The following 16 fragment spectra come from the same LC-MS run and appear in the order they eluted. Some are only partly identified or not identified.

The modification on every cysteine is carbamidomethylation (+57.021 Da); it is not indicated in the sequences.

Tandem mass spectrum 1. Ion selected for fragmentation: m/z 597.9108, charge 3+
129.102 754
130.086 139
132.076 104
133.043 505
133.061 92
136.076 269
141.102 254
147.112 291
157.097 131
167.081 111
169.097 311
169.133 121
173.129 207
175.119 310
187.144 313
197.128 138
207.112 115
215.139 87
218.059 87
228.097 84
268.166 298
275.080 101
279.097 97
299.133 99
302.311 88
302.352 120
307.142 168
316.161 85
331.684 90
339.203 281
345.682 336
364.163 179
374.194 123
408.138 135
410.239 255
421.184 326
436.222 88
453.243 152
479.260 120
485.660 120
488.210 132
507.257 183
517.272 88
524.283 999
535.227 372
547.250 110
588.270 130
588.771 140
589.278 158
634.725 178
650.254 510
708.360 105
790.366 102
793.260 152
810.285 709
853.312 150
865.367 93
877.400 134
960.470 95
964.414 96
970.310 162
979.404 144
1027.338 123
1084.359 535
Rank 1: APVAANPSGGCCDNGGCK
Reliability: secure, 99%
Elemental formula: C68H110N24O27S3; Calculated monoisotopic mass: 1790.7134 Da; Intensity explained: 66%
Peak assignments:
147.112 y1
307.142 y2
364.163 y3
421.184 y4
535.227 y5
650.254 y6
810.285 y7
970.310 y8
485.660 y8(2+)
1027.338 y9
1084.359 y10
634.725 y12(2+)
169.097 b2
268.166 b3
339.203 b4
410.239 b5
524.283 b6
708.360 b8
129.102 y1-H2O
130.086 y1-NH3
793.260 y7-NH3
507.257 b6-NH3
964.414 b11-H2O
141.102 a2
169.133 PV-CO internal
197.128 PV internal
218.059 GC internal
275.080 GGC internal
299.133 NPS internal
453.243 PVAAN internal
133.043 imm C(cam)

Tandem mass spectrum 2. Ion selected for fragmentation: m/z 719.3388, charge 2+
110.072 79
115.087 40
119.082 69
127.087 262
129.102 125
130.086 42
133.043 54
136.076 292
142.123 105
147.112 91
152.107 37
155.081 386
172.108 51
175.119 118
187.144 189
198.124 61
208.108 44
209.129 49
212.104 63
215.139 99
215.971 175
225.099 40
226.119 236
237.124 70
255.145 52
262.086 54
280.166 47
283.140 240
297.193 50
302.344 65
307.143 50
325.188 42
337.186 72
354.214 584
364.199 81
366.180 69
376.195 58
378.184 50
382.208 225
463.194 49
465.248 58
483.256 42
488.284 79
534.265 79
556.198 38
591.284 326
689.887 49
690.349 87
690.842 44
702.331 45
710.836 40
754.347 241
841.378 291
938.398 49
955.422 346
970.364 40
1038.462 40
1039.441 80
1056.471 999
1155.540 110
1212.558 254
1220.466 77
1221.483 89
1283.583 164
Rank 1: GPAGVTNSYGGTSNR
Reliability: secure, 99%
Elemental formula: C58H92N20O23; Calculated monoisotopic mass: 1436.6644 Da; Intensity explained: 68%
Peak assignments:
175.119 y1
376.195 y3
534.265 y5
591.284 y6
754.347 y7
841.378 y8
955.422 y9
1056.471 y10
1155.540 y11
1212.558 y12
155.081 b2
226.119 b3
283.140 b4
382.208 b5
483.256 b6
938.398 y9-NH3
1038.462 y10-H2O
1039.441 y10-NH3
208.108 b3-H2O
364.199 b5-H2O
465.248 b6-H2O
127.087 a2
198.124 a3
255.145 a4
354.214 a5
325.188 PAGV internal
136.076 imm Y

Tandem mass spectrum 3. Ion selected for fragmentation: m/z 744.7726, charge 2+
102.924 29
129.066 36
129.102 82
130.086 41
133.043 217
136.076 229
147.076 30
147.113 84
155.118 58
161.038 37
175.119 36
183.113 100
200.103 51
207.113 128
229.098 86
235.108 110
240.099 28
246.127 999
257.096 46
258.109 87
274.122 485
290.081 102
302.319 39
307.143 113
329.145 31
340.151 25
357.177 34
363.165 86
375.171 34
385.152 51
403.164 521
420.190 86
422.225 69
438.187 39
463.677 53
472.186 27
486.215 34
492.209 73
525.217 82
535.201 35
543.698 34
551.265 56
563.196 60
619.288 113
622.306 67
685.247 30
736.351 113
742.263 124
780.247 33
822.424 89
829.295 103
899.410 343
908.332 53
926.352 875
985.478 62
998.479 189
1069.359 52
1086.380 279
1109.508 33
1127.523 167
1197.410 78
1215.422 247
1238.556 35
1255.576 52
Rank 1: CLECPSGCSMCK
Reliability: secure, 99%
Elemental formula: C55H93N17O21S5; Calculated monoisotopic mass: 1487.5335 Da; Intensity explained: 62%
Peak assignments:
147.113 y1
307.143 y2
438.187 y3
525.217 y4
685.247 y5
742.263 y6
829.295 y7
926.352 y8
463.677 y8(2+)
1086.380 y9
543.698 y9(2+)
1215.422 y10
274.122 b2
403.164 b3
563.196 b4
129.102 y1-H2O
130.086 y1-NH3
908.332 y8-H2O
1069.359 y9-NH3
1197.410 y10-H2O
385.152 b3-H2O
133.043 a1
246.127 a2
375.171 a3
535.201 a4
290.081 EC internal
Another precursor seems to contribute: YAQEVYNAESSTK, 2+, precursor 745.34. Ions: b2 235.108, b3 363.165, y4 422.225, b4 492.209, y5 551.265, y6 622.306, y7 736.351, y8 899.410, y9 998.479, y10 1127.523, y11 1255.576

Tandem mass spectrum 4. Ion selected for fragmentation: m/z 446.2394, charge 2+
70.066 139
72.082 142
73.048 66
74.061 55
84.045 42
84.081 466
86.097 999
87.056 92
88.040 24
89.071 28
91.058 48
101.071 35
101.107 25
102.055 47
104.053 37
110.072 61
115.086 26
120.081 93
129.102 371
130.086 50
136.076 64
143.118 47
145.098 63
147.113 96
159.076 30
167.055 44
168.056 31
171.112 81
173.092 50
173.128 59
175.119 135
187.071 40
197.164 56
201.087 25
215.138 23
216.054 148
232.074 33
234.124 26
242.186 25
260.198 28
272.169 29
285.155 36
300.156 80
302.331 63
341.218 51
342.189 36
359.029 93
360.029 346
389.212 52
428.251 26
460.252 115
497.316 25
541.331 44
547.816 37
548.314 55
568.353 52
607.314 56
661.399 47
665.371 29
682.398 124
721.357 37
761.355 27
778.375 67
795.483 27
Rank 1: LGNFAVDR
Reliability: secure, 99%
Elemental formula: C39H62N12O12; Calculated monoisotopic mass: 890.4610 Da; Intensity explained: 36%; Taxon: Giardia duodenalis
Peak assignments:
175.119 y1
389.212 y3
460.252 y4
607.314 y5
721.357 y6
778.375 y7
171.112 b2
285.155 b3
761.355 y7-NH3
143.118 a2
72.082 imm V
86.097 imm L/I
87.056 imm N
88.040 imm D
120.081 imm F

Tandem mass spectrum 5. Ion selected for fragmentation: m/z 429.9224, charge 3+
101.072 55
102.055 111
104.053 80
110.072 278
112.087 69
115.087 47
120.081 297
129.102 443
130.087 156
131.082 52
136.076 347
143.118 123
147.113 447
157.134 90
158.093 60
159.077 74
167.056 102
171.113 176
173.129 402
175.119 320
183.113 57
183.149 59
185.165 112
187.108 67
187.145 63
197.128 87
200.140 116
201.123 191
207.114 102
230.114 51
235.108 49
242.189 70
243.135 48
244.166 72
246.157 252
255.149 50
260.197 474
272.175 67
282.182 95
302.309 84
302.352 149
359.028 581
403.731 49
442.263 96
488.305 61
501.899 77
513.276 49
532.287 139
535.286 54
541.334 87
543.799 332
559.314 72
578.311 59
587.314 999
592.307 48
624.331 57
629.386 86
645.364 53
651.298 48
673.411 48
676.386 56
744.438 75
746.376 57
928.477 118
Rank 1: KALEVASTVEIK
Reliability: secure, 99%
Elemental formula: C57H102N14O19; Calculated monoisotopic mass: 1286.7446 Da; Intensity explained: 23%; Taxon: Giardia duodenalis
Peak assignments:
147.113 y1
260.197 y2
488.305 y4
676.386 y6
200.140 b2
442.263 b4
541.334 b5
129.102 y1-H2O
130.087 y1-NH3
183.113 b2-NH3
102.055 imm E

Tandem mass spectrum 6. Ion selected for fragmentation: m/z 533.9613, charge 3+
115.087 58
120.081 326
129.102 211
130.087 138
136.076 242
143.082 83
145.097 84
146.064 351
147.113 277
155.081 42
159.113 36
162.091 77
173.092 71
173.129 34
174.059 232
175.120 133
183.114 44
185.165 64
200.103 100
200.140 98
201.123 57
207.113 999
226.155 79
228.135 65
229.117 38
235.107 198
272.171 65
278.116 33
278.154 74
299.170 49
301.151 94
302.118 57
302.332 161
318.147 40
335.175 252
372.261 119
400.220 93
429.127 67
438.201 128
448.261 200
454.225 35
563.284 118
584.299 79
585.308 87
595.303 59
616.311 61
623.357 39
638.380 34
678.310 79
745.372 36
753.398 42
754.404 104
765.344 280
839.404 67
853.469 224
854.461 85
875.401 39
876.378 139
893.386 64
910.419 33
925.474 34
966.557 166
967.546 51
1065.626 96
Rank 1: SFTAQVIVMNHPKK
Reliability: secure, 99%
Elemental formula: C72H118N20O19S; Calculated monoisotopic mass: 1598.8603 Da; Intensity explained: 42%
Peak assignments:
147.113 y1
372.261 y3
623.357 y5
754.404 y6
853.469 y7
966.557 y8
1065.626 y9
235.107 b2
129.102 y1-H2O
130.087 y1-NH3
318.147 b3-H2O
616.311 b6-H2O
207.113 a2
299.170 AQV internal
301.151 TAQ internal
400.220 TAQV internal
120.081 imm F

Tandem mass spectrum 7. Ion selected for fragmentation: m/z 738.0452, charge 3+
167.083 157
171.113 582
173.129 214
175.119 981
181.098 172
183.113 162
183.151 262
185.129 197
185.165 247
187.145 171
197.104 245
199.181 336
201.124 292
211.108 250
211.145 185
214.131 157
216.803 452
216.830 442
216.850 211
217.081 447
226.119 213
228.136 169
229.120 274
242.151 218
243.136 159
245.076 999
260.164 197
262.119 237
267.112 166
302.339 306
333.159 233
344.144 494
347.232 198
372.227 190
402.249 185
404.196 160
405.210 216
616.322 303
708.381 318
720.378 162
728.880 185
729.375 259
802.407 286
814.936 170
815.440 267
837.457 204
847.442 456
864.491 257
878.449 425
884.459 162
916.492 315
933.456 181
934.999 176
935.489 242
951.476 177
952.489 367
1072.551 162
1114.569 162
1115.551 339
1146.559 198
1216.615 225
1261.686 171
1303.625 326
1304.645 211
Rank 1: DEVLNALQDQNREVIEQAK
Reliability: uncertain, 60%
Peak assignments:
729.375 y12(2+)
878.449 y15(2+)
934.999 y16(2+)
245.076 b2
344.144 b3
201.124 y2-NH3
229.120 y4-H2O(2+)
720.378 y12-H2O(2+)
217.081 a2

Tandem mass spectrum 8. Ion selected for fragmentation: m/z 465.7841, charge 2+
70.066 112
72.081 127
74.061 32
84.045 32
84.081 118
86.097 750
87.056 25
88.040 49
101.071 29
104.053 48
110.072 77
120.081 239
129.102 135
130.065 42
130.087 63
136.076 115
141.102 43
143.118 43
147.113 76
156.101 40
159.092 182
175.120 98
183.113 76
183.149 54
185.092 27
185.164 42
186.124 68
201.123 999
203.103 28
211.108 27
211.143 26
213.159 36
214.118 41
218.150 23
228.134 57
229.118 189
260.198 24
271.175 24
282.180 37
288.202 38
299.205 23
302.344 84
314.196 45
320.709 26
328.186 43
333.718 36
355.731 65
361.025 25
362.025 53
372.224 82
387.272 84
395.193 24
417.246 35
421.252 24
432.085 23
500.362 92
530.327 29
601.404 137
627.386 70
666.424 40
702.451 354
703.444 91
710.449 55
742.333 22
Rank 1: DITTIVLR
Reliability: secure, 99%
Elemental formula: C41H75N11O13; Calculated monoisotopic mass: 929.5546 Da; Intensity explained: 52%; Taxon: Giardia duodenalis
Peak assignments:
175.120 y1
288.202 y2
387.272 y3
601.404 y5
702.451 y6
229.118 b2
271.175 y2-NH3
211.108 b2-H2O
88.040 a1
201.123 a2
185.092 TT-H2O internal
185.164 IV-CO internal
203.103 TT internal
213.159 IV internal
72.081 imm V
74.061 imm T
86.097 imm L/I

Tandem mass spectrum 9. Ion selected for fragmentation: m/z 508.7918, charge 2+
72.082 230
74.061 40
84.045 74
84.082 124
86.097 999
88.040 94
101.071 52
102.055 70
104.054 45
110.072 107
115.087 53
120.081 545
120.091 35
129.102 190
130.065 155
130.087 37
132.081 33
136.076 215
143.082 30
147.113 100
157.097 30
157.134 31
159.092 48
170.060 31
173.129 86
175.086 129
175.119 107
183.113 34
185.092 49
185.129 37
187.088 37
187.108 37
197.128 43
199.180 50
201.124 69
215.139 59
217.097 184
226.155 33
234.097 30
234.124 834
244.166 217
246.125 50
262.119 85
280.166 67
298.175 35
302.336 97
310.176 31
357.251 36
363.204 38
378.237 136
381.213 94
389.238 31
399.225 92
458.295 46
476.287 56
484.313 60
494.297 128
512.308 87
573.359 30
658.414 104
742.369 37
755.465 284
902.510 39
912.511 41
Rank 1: NFPSITLPK
Reliability: secure, 99%
Elemental formula: C48H77N11O13; Calculated monoisotopic mass: 1015.5702 Da; Intensity explained: 63%
Peak assignments:
147.113 y1
244.166 y2
357.251 y3
458.295 y4
658.414 y6
755.465 y7
378.237 y7(2+)
262.119 b2
129.102 y1-H2O
130.087 y1-NH3
226.155 y2-H2O
234.124 a2
157.097 PS-CO internal
173.129 SI-CO internal
183.113 SI-H2O internal
185.092 PS internal
197.128 IT-H2O internal
201.124 SI internal
215.139 IT internal
280.166 PSI-H2O internal
298.175 PSI internal
399.225 PSIT internal
512.308 PSITL internal
74.061 imm T
84.082 imm K-NH3
86.097 imm L/I
120.081 imm F

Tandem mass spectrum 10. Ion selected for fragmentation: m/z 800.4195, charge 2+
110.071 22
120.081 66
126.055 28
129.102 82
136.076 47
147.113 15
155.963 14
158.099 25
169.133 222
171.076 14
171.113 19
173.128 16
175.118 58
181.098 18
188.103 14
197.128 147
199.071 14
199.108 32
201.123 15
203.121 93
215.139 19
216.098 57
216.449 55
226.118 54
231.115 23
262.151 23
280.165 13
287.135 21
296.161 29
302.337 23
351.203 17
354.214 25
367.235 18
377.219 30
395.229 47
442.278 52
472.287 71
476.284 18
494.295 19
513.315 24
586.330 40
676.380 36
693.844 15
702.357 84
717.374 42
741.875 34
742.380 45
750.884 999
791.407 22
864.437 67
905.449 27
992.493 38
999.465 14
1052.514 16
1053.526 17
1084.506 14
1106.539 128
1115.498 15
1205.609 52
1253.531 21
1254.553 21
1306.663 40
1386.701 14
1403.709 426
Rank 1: VPPTVNQFMNPISR
Reliability: secure, 99%
Elemental formula: C71H114N20O20S; Calculated monoisotopic mass: 1598.8239 Da; Intensity explained: 75%; Taxon: Giardia duodenalis
Peak assignments:
175.118 y1
262.151 y2
472.287 y4
586.330 y5
717.374 y6
864.437 y7
992.493 y8
1106.539 y9
1205.609 y10
1306.663 y11
1403.709 y12
702.357 y12(2+)
750.884 y13(2+)
197.128 b2
395.229 b4
494.295 b5
693.844 y12-NH3(2+)
741.875 y13-H2O(2+)
377.219 b4-H2O
476.284 b5-H2O
169.133 a2
367.235 a4
791.407 precursor-H2O(2+)
171.113 PT-CO internal
173.128 TV-CO internal
181.098 PT-H2O internal
199.108 PT internal
201.123 TV internal
296.161 PPT internal
120.081 imm F
742.380 y13-H2O(2+) M+1

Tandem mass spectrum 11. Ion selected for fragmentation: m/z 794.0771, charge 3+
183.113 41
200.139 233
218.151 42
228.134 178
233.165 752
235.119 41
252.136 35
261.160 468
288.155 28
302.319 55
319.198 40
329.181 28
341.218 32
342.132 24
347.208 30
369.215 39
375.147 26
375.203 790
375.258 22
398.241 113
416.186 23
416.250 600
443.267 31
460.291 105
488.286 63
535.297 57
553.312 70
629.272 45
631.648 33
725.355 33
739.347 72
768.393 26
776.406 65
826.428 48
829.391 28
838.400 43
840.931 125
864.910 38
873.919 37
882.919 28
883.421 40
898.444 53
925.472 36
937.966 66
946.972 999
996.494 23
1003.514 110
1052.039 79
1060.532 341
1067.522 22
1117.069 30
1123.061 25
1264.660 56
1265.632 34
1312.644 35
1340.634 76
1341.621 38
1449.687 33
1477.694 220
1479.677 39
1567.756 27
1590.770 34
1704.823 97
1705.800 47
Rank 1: FLNLPDEMRPEIVCIHPTAK
Reliability: secure, 99%
Elemental formula: C106H170N28O30S2; Calculated monoisotopic mass: 2379.2079 Da; Intensity explained: 78%
Peak assignments:
218.151 y2
319.198 y3
416.250 y4
553.312 y5
826.428 y7
1264.660 y11
776.406 y13(2+)
840.931 y14(2+)
898.444 y15(2+)
946.972 y16(2+)
1003.514 y17(2+)
1060.532 y18(2+)
1117.069 y19(2+)
261.160 b2
375.203 b3
488.286 b4
200.139 y2-H2O
398.241 y4-H2O
535.297 y5-H2O
937.966 y16-H2O(2+)
233.165 a2
347.208 a3
460.291 a4
228.134 LN internal
235.119 HP internal
341.218 LNL internal
342.132 PDE internal
629.272 PDEMR internal

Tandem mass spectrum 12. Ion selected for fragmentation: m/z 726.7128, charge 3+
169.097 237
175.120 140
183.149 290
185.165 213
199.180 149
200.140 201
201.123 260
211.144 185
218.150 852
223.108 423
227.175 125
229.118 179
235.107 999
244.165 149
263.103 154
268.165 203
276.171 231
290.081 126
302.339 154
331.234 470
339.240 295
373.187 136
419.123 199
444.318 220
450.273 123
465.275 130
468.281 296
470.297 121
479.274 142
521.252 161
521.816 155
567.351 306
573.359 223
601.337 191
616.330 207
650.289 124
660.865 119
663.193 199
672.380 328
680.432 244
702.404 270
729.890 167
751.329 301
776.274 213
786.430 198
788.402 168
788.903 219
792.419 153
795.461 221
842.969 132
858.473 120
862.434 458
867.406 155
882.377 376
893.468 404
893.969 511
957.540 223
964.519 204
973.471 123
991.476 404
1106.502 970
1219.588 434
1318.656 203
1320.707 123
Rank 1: SYDQLLDVRPNIPEIYSR
Reliability: probable, 90%
Elemental formula: C97H152N26O31; Calculated monoisotopic mass: 2177.1117 Da; Intensity explained: 10%
Peak assignments:
175.120 y1
672.380 y11(2+)
729.890 y12(2+)
786.430 y13(2+)
842.969 y14(2+)
964.519 y16(2+)
223.108 a2
Another precursor seems to contribute: DFKPIKEVIDECEEIIAK, 3+, precursor 726.05. Ions: y2 218.150, b2 263.103, y3 331.234, y4 444.318, y5 573.359, b5 601.337, y6 702.404, b7 858.473, y7 862.434, b8 957.540, y8 991.476, y9 1106.502, y10 1219.588, y11 1318.656

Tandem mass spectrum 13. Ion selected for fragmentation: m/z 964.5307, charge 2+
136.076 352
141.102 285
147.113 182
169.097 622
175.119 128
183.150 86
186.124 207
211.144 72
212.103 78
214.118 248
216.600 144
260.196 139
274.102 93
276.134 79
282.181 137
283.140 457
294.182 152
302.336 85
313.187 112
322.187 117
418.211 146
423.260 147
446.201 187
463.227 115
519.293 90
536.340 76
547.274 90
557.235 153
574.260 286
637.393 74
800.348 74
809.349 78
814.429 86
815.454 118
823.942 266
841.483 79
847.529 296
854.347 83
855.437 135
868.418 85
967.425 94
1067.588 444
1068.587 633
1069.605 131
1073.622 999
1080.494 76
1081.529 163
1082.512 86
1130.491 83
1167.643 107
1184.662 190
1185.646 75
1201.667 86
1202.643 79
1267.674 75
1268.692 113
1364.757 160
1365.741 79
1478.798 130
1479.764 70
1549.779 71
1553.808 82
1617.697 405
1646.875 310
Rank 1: APIPANYQPEPLTLYIK
Reliability: secure, 99%
Elemental formula: C92H142N20O25; Calculated monoisotopic mass: 1927.0455 Da; Intensity explained: 51%
Peak assignments:
147.113 y1
260.196 y2
423.260 y3
536.340 y4
637.393 y5
847.529 y7
1073.622 y9
1364.757 y11
1478.798 y12
1646.875 y14
823.942 y14(2+)
169.097 b2
282.181 b3
855.437 b8
1081.529 b10
1184.662 y10-NH3
141.102 a2
183.150 PI-CO internal
211.144 PI internal
283.140 PAN internal
446.201 PANY internal
574.260 PANYQ internal
136.076 imm Y

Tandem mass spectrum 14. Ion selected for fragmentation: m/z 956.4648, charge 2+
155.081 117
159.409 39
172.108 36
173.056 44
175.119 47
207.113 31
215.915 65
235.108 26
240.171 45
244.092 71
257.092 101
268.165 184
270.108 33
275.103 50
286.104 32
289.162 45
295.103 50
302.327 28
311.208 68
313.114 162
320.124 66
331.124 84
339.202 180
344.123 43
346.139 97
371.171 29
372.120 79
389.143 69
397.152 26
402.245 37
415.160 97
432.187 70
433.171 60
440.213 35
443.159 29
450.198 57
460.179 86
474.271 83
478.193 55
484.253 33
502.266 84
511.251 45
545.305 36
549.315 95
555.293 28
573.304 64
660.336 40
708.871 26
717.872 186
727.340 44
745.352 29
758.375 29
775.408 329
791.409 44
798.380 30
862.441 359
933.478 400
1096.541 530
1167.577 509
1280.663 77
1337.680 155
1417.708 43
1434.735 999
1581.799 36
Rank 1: GDASFPGLAYASPEFLNR
Reliability: secure, 99%
Elemental formula: C87H126N22O27; Calculated monoisotopic mass: 1910.9163 Da; Intensity explained: 77%
Peak assignments:
175.119 y1
289.162 y2
402.245 y3
549.315 y4
775.408 y6
862.441 y7
933.478 y8
1096.541 y9
1167.577 y10
1280.663 y11
1337.680 y12
1434.735 y13
717.872 y13(2+)
1581.799 y14
791.409 y14(2+)
173.056 b2
244.092 b3
331.124 b4
478.193 b5
745.352 b8
1417.708 y13-NH3
708.871 y13-H2O(2+)
313.114 b4-H2O
460.179 b5-H2O
727.340 b8-H2O
798.380 b9-H2O
450.198 a5
155.081 PG internal
207.113 SF-CO internal
235.108 SF internal
268.165 PGL internal
339.202 PGLA internal
502.266 PGLAY internal
573.304 PGLAYA internal

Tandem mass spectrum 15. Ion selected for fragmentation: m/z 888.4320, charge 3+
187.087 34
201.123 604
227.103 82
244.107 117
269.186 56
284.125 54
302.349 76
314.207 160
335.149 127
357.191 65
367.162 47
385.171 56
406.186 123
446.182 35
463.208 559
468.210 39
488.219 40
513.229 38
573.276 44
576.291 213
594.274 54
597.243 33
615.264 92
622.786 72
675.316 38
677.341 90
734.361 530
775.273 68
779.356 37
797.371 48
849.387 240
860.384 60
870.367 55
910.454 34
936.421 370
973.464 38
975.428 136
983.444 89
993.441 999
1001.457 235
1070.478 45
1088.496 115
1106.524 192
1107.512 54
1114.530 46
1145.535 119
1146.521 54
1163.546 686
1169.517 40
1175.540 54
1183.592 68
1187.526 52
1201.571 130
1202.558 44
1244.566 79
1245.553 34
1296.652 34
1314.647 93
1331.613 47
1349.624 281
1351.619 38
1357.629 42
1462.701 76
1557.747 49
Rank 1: SLLPEGTTECILWGLGSDGTIGACR
Reliability: secure, 99%
Elemental formula: C113H183N31O39S2; Calculated monoisotopic mass: 2662.2731 Da; Intensity explained: 81%
Peak assignments:
335.149 y2
406.186 y3
463.208 y4
576.291 y5
677.341 y6
734.361 y7
849.387 y8
936.421 y9
993.441 y10
1106.524 y11
1163.546 y12
1349.624 y13
675.316 y13(2+)
1462.701 y14
1175.540 y22(2+)
201.123 b2
314.207 b3
1088.496 b10
1201.571 b11
1314.647 b12
1557.747 b14
446.182 y4-NH3
975.428 y10-H2O
488.219 y10-H2O(2+)
1145.535 y12-H2O
1146.521 y12-NH3
573.276 y12-H2O(2+)
1331.613 y13-H2O
910.454 b9-H2O
1070.478 b10-H2O
1296.652 b12-H2O
227.103 PE internal
244.107 WG internal
284.125 PEG internal
357.191 LWG internal
385.171 PEGT internal
615.264 PEGTTE internal

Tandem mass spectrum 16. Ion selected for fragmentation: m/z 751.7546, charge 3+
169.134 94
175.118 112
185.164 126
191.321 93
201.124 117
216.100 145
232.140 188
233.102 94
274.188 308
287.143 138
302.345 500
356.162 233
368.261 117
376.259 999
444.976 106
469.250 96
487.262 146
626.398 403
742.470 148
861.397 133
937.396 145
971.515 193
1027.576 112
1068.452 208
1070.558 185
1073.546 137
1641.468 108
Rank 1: (+42.01)-MLSLSQIVGVIVDETPLAIGR
Reliability: probable, 90%
Elemental formula: C100H173N25O31S; Calculated monoisotopic mass: 2252.2450 Da; Intensity explained: 28%
Peak assignments:
175.118 y1
232.140 y2
626.398 y6
287.143 b2
487.262 b4
971.515 b9
356.162 b3-H2O
469.250 b4-H2O

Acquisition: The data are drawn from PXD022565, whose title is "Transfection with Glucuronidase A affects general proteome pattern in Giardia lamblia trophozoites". Derived from Giardia duodenalis assemblage B. Conditions of this sample: strain: WBC6; material: trophozoites; genotype: wild type (untransfected); medium: modified TYI-S-33. Protease used: trypsin. Mass spectrometer Q Exactive HF, fragmentation HCD.